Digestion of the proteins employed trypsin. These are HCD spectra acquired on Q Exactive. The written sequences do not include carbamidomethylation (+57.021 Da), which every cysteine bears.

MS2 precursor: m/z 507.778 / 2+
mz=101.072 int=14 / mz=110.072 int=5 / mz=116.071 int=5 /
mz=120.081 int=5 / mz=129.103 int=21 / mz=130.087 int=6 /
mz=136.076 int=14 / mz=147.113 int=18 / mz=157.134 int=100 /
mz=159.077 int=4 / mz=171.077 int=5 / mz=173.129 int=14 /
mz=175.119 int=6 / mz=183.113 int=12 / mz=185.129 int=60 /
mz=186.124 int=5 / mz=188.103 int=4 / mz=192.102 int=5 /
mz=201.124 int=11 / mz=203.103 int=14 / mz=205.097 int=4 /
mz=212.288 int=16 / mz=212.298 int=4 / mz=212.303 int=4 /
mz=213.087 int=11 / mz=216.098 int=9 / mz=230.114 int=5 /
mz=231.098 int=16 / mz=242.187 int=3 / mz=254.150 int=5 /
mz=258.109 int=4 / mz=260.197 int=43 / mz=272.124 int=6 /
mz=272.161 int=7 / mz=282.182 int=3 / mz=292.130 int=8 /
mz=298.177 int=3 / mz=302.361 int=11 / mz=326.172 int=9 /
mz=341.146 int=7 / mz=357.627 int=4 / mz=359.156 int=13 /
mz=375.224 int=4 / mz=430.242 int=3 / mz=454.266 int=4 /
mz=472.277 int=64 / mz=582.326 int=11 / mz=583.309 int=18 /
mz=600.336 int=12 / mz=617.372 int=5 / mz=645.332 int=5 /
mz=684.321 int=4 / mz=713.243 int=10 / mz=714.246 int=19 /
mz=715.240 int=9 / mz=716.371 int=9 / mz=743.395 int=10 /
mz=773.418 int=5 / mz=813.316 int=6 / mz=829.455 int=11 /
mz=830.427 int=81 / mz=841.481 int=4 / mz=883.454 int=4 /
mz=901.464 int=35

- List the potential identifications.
    LASE(me)QPDIK (confidence 0.90)

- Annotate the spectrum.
  101.072 imm Q
129.103 y1-H2O
130.087 y1-NH3
147.113 y1
157.134 a2
159.077 internal-AS
185.129 b2
203.103 internal-SE(me)-CO
213.087 internal-PD
231.098 internal-SE(me)
242.187 y2-H2O
254.150 b3-H2O
260.197 y2
272.124 internal-E(me)Q
272.161 b3
326.172 internal-PDI
341.146 internal-QPD
359.156 internal-SE(me)Q
375.224 y3
454.266 y4-H2O
472.277 y4
582.326 y5-H2O
583.309 y5-NH3
600.336 y5
743.395 y6
830.427 y7
883.454 y8-H2O
901.464 y8

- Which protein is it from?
  SPOR domain-containing protein (JBJ86_05245, A0AAN5PEV8), residues 388 to 396; number of other genes with the same peptide: 1.

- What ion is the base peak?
  For m/z 157.134, the assignment is a2: the first 2 residues (LA), charge 1+, minus CO.

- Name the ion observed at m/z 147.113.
  At m/z 147.113: y1, corresponding to the last residue (K), charge 1+.